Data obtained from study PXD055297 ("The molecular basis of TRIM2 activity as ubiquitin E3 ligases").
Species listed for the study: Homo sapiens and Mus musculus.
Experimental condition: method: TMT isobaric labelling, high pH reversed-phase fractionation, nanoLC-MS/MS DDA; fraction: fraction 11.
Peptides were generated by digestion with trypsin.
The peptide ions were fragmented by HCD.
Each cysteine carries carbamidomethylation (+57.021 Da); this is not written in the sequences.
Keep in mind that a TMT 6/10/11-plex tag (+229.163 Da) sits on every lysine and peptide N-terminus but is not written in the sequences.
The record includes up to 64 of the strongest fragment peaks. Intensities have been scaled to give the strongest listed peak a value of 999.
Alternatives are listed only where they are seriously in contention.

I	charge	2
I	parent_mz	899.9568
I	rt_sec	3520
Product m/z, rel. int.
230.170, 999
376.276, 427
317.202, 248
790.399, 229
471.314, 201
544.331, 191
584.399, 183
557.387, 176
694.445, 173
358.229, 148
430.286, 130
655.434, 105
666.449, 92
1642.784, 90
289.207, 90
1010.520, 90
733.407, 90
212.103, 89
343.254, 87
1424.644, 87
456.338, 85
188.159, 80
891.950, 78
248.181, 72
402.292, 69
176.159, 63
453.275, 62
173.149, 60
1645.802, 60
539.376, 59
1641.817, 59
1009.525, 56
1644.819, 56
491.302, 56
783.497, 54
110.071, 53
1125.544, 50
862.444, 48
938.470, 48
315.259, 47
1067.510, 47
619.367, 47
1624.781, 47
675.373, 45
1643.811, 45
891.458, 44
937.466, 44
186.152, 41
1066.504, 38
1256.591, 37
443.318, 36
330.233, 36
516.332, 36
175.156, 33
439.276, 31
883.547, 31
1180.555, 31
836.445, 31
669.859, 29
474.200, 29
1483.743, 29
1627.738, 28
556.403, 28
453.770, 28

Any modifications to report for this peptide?
None to report.

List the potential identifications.
  SLNMDFENQDK - secure, 99%

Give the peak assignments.
y1 = 376.276 | y2 = 491.302 | y3 = 619.367 | y4 = 733.407 | y5 = 862.444 | y6 = 1009.525 | b1 = 317.202 | b2 = 430.286 | b3 = 544.331 | b4 = 675.373 | b5 = 790.399 | b6 = 937.466 | b7 = 1066.504 | b8 = 1180.555 | a1 = 289.207 | a2 = 402.292 | a3 = 516.332 | int LNMD = 474.200 | tag ion = 230.170 | b6 iso1 = 938.470 | b7 iso1 = 1067.510

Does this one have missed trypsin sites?
Missed cleavages: none.

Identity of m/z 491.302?
The ion y2 accounts for m/z 491.302: the last 2 residues (DK), charge 1+.